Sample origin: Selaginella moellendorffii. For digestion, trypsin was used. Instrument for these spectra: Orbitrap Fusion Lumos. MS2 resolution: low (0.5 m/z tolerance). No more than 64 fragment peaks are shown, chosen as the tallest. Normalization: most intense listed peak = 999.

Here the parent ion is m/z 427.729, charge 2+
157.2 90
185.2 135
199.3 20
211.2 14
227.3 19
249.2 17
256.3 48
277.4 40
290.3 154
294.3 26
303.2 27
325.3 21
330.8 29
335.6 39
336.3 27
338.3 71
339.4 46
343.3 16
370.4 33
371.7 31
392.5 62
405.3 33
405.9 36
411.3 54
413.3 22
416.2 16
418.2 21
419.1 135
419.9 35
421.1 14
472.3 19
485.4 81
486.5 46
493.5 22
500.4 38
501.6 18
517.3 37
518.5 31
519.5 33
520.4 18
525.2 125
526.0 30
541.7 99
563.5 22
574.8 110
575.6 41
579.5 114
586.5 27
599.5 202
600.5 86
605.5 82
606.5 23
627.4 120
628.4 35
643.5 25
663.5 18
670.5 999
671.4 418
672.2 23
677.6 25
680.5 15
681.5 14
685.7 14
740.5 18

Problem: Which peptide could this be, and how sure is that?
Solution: ALANFYR
How sure: 99%

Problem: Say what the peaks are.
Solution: 338.3 -> y(2), 485.4 -> y(3), 599.5 -> y(4), 670.5 -> y(5), 185.2 -> b(2), 256.3 -> b(3), 370.4 -> b(4), 517.3 -> b(5), 500.4 -> b(5)-NH3, 157.2 -> y(1)-H2O or a(2), 419.1 -> p-H2O++, 600.5 -> y(4) M+1, 671.4 -> y(5) M+1

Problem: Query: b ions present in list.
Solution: b2, b3, b4 and b5.

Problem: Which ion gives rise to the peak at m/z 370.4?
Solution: That peak, m/z 370.4, is b(4): the first 4 residues (ALAN), charge 1+.

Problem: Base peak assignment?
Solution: m/z 670.5 corresponds to y(5), i.e. the last 5 residues (ANFYR), charge 1+.